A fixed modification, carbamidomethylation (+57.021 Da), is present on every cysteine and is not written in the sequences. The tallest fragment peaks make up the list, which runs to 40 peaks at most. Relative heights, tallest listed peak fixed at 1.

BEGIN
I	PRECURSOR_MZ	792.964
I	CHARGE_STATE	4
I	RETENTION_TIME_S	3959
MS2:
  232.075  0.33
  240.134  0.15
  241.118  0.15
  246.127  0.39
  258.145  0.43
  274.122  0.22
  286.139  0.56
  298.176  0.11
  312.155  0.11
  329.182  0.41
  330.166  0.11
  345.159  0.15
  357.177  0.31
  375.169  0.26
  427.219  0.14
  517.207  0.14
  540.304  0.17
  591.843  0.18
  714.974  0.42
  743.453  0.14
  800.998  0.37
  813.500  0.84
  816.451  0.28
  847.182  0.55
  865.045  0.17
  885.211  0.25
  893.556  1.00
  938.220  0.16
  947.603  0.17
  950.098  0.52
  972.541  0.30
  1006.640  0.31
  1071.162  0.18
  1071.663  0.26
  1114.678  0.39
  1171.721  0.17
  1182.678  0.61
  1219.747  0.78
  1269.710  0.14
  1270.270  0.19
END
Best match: N[+0.9840]GLACITPLSELIGKGDLVIRPLPGLPVVR 0.85 / something else 0.15
Elemental formula: C143H246N38O40S; Bonds covered: 14 of 29; From protein: Succinate dehydrogenase iron-sulfur subunit (sdhB, B6EHV3); Protein positions: 71-100; Protein's organism: Aliivibrio salmonicida; Observed mass: 3167.827 Da
Fragment assignments: {"internal AC": 232.075, "internal CI-CO": 246.127, "a3": 258.145, "internal CI": 274.122, "b3": 286.139, "internal PLS": 298.176, "internal LSE-H2O": 312.155, "a4": 329.182, "internal LSE": 330.166, "internal LAC": 345.159, "b4": 357.177, "internal CIT": 375.169, "internal PLSE": 427.219, "b5": 517.207, "internal PLSEL": 540.304, "y13++": 714.974, "y21+++": 743.453, "y15++": 800.998, "y23+++": 813.500, "y24+++": 847.182, "y16++": 865.045, "y17++": 893.556, "y26+++": 938.220, "y9": 947.603, "y18++": 950.098, "y19++": 1006.640, "y20++": 1071.162, "y20++ iso1": 1071.663, "y21++": 1114.678, "y23++": 1219.747, "y24++": 1270.270}

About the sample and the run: organism=Aliivibrio salmonicida LFI1238. Proteolysis: trypsin. Mass spectrometer: Q Exactive. Fragmentation method: HCD.